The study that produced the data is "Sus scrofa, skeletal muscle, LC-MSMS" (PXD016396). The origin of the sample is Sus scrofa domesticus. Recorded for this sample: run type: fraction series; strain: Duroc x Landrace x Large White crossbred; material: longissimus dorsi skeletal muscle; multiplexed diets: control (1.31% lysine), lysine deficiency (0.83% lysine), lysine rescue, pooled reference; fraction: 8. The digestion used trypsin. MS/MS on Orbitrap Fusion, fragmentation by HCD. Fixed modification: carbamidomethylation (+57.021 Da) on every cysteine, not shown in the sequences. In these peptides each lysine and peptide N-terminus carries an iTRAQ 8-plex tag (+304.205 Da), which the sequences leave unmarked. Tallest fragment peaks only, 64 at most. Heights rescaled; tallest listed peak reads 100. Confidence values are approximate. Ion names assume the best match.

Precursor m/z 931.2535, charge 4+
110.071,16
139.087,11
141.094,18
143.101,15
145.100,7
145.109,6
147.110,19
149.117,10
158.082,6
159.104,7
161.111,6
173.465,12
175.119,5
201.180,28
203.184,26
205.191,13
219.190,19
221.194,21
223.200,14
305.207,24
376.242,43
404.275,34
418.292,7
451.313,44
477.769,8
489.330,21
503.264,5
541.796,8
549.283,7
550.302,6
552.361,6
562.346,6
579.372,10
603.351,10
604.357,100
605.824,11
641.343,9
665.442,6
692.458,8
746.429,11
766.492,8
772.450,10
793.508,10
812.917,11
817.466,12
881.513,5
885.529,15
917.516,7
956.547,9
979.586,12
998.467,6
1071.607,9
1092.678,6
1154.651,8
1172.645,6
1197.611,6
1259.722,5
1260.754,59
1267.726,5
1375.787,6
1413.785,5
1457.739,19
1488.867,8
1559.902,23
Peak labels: imm. H = 110.071, b1 = 376.242, y1 = 451.313, b6++ = 477.769, b2 = 489.330, b7++ = 541.796, y2 = 552.361, b8++ = 605.824, b9++ = 641.343, y3 = 665.442, b4 = 746.429, y4 = 766.492, b12++ = 812.917, b5 = 817.466, y5 = 881.513
Top hit: ALQEAHQQALDDLQAEEDKVN(deam)TLTK
Confidence: 0.55
Runners-up: ALQEAHQQALDDLQAEEDKVNTLTK with an M+1 precursor (0.35)
Deamidation and a 13C precursor both add about 1 Da.